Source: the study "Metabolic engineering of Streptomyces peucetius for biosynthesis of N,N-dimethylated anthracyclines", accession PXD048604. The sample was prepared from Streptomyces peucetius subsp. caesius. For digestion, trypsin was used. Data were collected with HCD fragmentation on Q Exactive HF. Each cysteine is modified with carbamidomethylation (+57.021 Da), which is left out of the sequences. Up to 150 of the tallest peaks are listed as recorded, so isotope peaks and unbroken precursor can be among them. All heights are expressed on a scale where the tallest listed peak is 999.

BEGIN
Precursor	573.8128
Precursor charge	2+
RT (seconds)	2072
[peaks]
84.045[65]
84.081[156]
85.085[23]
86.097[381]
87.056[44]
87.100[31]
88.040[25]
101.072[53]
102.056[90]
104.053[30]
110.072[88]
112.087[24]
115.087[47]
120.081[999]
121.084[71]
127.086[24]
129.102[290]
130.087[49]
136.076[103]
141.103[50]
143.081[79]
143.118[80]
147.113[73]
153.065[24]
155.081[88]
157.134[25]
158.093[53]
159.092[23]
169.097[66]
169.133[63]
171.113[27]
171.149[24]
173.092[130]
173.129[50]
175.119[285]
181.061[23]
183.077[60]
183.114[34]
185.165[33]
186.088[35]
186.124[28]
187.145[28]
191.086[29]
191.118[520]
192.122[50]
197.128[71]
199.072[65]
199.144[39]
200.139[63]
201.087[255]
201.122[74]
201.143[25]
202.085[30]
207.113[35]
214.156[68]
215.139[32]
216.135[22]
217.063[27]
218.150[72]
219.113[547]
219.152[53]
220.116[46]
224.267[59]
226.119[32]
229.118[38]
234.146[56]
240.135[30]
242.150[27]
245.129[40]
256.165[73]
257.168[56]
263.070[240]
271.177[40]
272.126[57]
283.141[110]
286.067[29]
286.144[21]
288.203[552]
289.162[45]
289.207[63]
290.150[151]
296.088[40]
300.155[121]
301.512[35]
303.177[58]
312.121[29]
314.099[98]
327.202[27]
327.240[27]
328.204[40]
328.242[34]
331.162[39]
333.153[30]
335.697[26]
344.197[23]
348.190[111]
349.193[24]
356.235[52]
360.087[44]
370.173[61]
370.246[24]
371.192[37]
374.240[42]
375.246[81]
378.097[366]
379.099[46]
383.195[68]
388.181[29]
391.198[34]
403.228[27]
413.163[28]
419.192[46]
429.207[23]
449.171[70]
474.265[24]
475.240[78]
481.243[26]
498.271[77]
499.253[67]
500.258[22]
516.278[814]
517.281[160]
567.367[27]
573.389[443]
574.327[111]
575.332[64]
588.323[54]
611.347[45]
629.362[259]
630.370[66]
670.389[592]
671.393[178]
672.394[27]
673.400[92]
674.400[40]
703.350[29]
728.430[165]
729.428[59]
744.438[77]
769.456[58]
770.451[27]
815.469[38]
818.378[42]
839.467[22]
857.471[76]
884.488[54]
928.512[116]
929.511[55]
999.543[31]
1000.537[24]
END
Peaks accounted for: 147.113 is y1, 234.146 is y2, 348.190 is y3, 516.278 is y5, 629.362 is y6, 728.430 is y7, 857.471 is y8, 928.512 is y9, 999.543 is y10, 219.113 is b2, 290.150 is b3, 419.192 is b4, 129.102 is y1-H2O, 130.087 is y1-NH3, 216.135 is y2-H2O, 331.162 is y3-NH3, 498.271 is y5-H2O, 499.253 is y5-NH3, 611.347 is y6-H2O, 839.467 is y8-H2O, 191.118 is a2, 391.198 is a4, 115.087 is AA-CO internal, 141.103 is PA-CO internal, 143.081 is AA internal, 158.093 is AN-CO internal, 169.097 is PA internal, 173.092 is AE-CO internal, 183.077 is AE-H2O internal, 186.088 is AN internal, 201.087 is AE internal, 201.122 is EV-CO internal, 202.085 is NS internal, 229.118 is EV internal, 272.126 is AAE internal, 283.141 is PAN internal, 300.155 is AEV internal, 370.173 is PANS internal, 371.192 is AAEV internal, 84.045 is immonium E-H2O, 84.081 is immonium K-NH3, 86.097 is immonium L/I, 87.056 is immonium N, 102.056 is immonium E, 120.081 is immonium F, 85.085 is immonium K-NH3 13C, 87.100 is immonium L/I 13C, 121.084 is immonium F 13C, 192.122 is a2 13C, 220.116 is b2 13C, 349.193 is y3 13C, 500.258 is y5-NH3 13C, 517.281 is y5 13C, 630.370 is y6 13C, 729.428 is y7 13C, 929.511 is y9 13C
Proposed peptide: FAAEVLPANSK
Estimated confidence: secure
PTMs: none | Elemental formula: C52H83N13O16 | Calculated monoisotopic mass: 1145.6081 Da | Precursor mass error: +2.6 ppm | Cleavages seen: 9 of 10 | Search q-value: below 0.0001 | Residues whose order the peaks leave open: P7-A8
Looks chimeric with: M[Oxidation]DDVPVADIR [z=2] - 175.119 is y1, 263.070 is b2, 288.203 is y2, 378.097 is b3, 403.228 is y3, 474.265 is y4, 670.389 is y6, 769.456 is y7, 884.488 is y8